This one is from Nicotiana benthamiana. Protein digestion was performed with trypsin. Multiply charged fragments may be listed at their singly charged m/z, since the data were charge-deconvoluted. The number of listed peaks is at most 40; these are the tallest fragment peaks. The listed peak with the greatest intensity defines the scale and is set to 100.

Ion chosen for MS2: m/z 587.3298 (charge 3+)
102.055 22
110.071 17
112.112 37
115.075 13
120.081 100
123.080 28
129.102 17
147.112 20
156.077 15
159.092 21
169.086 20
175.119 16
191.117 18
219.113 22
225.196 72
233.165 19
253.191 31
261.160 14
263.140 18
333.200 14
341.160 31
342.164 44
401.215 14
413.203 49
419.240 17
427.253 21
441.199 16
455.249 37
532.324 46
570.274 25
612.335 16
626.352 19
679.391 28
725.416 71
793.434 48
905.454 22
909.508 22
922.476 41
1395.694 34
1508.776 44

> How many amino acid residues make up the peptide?
A total of 15 residues.

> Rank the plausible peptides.
1. VPTNSLLIENFLRPF (0.99)

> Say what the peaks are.
Imm-F 120.08, b7 725.42, y6 793.43, y4 532.32, y7 922.48, y5 679.39, y7-NH3 905.45, Imm-E 102.06, PTNSLL internal 626.35, y2 263.14, y3 419.24, b6 612.34

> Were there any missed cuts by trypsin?
Count: 0.